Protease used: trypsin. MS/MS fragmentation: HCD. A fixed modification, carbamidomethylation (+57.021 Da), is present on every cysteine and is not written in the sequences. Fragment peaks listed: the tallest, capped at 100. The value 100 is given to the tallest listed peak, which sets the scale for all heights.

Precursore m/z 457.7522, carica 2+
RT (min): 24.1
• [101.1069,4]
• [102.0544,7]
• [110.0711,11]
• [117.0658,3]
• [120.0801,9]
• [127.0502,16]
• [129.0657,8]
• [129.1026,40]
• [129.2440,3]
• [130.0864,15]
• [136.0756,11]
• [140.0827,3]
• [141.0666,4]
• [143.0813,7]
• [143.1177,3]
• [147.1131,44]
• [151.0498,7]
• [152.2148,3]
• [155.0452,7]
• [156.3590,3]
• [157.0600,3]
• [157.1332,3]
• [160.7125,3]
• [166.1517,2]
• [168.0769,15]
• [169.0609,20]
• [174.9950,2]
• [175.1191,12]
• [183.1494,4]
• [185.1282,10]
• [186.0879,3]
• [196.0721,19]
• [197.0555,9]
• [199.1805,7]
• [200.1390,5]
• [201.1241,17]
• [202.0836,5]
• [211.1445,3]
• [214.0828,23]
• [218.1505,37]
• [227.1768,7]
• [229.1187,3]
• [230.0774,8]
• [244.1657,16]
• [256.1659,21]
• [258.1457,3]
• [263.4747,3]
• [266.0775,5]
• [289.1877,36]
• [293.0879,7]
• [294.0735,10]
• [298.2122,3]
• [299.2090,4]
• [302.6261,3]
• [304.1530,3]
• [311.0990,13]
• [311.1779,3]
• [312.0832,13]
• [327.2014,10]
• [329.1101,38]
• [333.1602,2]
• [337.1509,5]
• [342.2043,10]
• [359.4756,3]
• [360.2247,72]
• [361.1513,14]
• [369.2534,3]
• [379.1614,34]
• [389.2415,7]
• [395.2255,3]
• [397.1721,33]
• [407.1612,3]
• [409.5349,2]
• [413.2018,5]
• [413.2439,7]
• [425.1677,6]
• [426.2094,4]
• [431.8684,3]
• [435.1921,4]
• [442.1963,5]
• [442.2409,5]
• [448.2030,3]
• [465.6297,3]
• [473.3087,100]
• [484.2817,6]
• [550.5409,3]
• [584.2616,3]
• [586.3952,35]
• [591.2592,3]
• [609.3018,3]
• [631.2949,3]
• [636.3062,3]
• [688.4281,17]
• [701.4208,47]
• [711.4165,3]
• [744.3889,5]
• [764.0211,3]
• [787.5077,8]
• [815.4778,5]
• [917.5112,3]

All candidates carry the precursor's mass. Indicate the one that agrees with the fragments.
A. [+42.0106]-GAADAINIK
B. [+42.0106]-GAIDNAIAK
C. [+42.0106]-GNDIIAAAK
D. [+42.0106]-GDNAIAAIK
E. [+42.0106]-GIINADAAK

C, that is, [+42.0106]-GNDIIAAAK. Matched b and y fragment ions: 3 for A, 4 for B, 10 for C, 5 for D and 4 for E.

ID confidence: 99%
Assigned peaks: {"imm K": 101.1069, "y1-H2O": 129.1026, "y1-NH3": 130.0864, "int(AA)": 143.0813, "y1": 147.1131, "int(IA-CO)": 157.1332, "int(IA)": 185.1282, "a2": 186.0879, "b2-H2O": 196.0721, "b2-NH3": 197.0555, "int(II-CO)": 199.1805, "y2-H2O": 200.1390, "y2-NH3": 201.1241, "int(ND-CO)": 202.0836, "b2": 214.0828, "y2": 218.1505, "int(II)": 227.1768, "int(DI)": 229.1187, "int(ND)": 230.0774, "int(IAA)": 256.1659, "y3": 289.1877, "int(IIA)": 298.2122, "b3-H2O": 311.0990, "b3-NH3": 312.0832, "int(IAAA)": 327.2014, "b3": 329.1101, "int(DII)": 342.2043, "y4": 360.2247, "int(IIAA)": 369.2534, "int(DIIA)": 413.2439, "b4-NH3": 425.1677, "b4": 442.1963, "y5": 473.3087, "y6": 586.3952, "y7": 701.4208}